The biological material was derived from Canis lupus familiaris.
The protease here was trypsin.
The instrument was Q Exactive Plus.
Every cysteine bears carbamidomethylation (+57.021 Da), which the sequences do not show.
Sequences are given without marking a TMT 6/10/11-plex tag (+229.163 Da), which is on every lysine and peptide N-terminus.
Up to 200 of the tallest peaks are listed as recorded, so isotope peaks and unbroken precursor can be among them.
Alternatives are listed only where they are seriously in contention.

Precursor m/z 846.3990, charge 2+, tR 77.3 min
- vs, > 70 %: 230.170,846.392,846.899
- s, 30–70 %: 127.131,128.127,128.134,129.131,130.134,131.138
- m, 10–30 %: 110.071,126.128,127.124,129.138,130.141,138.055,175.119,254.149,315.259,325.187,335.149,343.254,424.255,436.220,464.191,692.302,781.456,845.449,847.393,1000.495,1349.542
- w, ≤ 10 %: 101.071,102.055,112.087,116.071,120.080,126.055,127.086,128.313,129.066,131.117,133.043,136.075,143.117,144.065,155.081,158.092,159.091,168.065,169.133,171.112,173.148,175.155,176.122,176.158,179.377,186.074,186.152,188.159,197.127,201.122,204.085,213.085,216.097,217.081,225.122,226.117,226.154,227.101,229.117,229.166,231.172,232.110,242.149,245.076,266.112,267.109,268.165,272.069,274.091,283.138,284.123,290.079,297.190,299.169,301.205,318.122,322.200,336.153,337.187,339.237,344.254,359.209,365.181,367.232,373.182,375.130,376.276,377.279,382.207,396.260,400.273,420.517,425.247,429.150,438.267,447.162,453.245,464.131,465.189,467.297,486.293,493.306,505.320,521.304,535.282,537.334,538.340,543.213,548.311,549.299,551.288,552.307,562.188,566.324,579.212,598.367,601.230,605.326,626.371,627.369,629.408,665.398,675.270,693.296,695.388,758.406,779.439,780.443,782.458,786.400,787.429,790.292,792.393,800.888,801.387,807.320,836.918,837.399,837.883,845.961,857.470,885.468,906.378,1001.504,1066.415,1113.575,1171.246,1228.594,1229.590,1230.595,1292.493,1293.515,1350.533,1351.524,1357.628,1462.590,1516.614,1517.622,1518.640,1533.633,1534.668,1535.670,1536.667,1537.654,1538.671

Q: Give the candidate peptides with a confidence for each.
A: {"IGPECVDIDECR": "99%"}

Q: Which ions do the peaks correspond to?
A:
102.06	imm(E)
112.09	imm(R-NH3)
126.13	tag reporter
127.12	tag reporter
127.13	tag reporter
128.13	tag reporter
128.13	tag reporter
129.13	tag reporter
129.14	tag reporter
130.13	tag reporter
130.14	tag reporter
131.14	tag reporter
133.04	imm(C(cam))
158.09	y1-NH3
175.12	y1
176.12	y1 isotope
230.17	tag ion
231.17	tag ion isotope
266.11	GPE-H2O internal
284.12	GPE internal
315.26	a1
318.12	y2-NH3
335.15	y2
336.15	y2 isotope
343.25	b1
344.25	b1 isotope
375.13	CVD internal
400.27	b2
447.16	y3-NH3
464.19	y3
562.19	y4-NH3
579.21	y4
601.23	PECVD internal
626.37	b4
627.37	b4 isotope
675.27	y11++
692.30	y5
758.41	a5
786.40	b5
807.32	y6
837.40	precursor-H2O++
837.88	precursor-NH3++
846.39	precursor++
846.90	precursor++ isotope
857.47	a6
885.47	b6
1000.50	b7
1001.50	b7 isotope
1113.58	b8
1228.59	b9
1229.59	b9 isotope
1230.60	b9 2nd isotope
1349.54	y11

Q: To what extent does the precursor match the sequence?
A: m/z (calc) = 846.4001; error = -1.4 ppm.

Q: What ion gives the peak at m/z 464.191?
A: At m/z 464.191 the ion is y3, which denotes the last 3 residues (ECR), charge 1+.

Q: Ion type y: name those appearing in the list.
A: y1, y2, y3, y4, y5, y6 and y11.

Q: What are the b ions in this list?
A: b1, b2, b4, b5, b6, b7, b8 and b9.